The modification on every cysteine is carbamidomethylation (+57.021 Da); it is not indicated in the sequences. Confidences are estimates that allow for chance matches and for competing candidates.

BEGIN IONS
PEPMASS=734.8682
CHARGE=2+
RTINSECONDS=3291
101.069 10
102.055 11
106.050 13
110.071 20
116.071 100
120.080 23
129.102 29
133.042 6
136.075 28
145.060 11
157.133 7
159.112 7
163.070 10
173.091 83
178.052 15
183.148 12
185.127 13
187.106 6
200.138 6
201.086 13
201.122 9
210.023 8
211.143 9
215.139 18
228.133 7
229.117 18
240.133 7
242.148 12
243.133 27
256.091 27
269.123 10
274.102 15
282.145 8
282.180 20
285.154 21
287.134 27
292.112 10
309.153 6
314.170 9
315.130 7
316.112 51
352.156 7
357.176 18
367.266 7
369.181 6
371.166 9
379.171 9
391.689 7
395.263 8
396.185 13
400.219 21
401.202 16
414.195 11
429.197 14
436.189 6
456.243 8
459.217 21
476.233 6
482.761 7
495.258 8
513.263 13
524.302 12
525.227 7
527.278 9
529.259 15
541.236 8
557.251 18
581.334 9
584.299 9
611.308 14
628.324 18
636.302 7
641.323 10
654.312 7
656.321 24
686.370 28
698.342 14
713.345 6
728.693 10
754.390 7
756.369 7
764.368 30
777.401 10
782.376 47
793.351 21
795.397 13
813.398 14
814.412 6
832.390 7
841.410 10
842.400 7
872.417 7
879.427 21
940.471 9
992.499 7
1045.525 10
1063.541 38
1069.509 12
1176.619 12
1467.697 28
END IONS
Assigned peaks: 116.071 y1+; 173.091 y2+; 287.134 y4+; 400.219 y5+; 529.259 y6+; 628.324 y7+; 813.398 y9+; 201.086 b2+; 316.112 b3+; 429.197 b4+; 557.251 b5+; 656.321 b6+; 713.345 b7+; 841.410 b8+; 940.471 b9+; 1069.509 b10+; 269.123 y4-H2O+; 795.397 y9-H2O+; 401.202 a4+; 228.133 int(LGG); 285.154 int(QVG); 357.176 int(DLQ); 414.195 int(GQVE); 456.243 int(DLQV); 102.055 imm(E)
Match: AEDLQVGQVELGGGP (99%)
Modifications: none
Molecular formula: C62H101N17O24
Monoisotopic mass: 1467.7205 Da
Matched intensity: 36%
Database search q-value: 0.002
Source protein: Insulin (INS, P01308)
Precursor neutral mass: 1467.722 Da
Order taken from the database: A1-E2

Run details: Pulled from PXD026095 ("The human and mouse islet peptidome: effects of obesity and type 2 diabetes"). Organisms in this study: Homo sapiens and Mus musculus. Note that the peptides were measured with no protease digestion. Spectrometer: Q Exactive.